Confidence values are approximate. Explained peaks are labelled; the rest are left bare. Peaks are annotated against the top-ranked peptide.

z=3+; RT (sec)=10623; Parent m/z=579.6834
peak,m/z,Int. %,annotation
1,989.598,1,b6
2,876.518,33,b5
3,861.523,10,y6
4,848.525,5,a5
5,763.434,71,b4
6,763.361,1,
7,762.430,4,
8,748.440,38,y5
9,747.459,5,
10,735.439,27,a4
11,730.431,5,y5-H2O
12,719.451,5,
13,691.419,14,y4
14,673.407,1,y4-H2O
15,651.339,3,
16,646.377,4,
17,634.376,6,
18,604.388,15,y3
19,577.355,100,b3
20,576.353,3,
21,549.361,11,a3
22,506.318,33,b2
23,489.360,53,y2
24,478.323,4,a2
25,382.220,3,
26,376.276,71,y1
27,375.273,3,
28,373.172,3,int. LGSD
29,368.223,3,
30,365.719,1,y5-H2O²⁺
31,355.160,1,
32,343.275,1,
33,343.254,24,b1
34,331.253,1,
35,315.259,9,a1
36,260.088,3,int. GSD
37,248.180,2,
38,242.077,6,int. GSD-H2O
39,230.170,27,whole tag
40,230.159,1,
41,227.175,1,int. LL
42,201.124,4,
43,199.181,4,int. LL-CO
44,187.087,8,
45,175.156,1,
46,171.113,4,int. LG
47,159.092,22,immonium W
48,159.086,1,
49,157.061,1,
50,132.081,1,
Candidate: [+229.1629]-LYAWLLGSDIK[+229.1629]
Estimated probability: 99%
Modifications: a TMT 6/10/11-plex tag on the N-terminus and a TMT 6/10/11-plex tag on K11
Chemical formula: C78[13C]8H135N15[15N]2O20
Error: +0.3 ppm
Bonds covered: 10 of 10
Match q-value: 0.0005
Species: Homo sapiens

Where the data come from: The sample originates from Homo sapiens. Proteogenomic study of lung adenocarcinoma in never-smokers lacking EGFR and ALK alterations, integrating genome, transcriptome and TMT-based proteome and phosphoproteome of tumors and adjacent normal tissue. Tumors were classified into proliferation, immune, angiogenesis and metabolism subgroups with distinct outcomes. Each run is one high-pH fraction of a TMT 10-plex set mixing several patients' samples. Sample conditions: material: lung tissue; clinical group: never-smoker lung adenocarcinoma without EGFR or ALK alteration; extract: tryptic peptides, high-pH reversed-phase fraction, global proteome; fraction: 7. Proteins were cut into peptides with trypsin. The measurements used Q Exactive as the mass spectrometer and HCD for fragmentation.